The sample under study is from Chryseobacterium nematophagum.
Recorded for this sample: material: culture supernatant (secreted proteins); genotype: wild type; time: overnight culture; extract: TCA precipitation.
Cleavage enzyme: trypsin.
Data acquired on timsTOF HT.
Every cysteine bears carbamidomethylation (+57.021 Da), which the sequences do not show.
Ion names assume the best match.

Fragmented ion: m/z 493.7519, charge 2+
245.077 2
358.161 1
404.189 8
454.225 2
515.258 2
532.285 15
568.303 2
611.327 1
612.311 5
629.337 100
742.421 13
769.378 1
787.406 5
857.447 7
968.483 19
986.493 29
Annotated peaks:
629.337,y5
986.493,precursor
532.285,y4
742.421,y6
404.189,y3
857.447,y7
612.311,y5-NH3
245.077,b2
515.258,y4-NH3
358.161,b3
611.327,y5-H2O
Proposed peptide: EDLPKNDR [confident, 99%]
Modifications: none; Elemental formula: C40H67N13O16; Precursor neutral mass: 985.489 Da; Order not shown by the fragments: N6-R8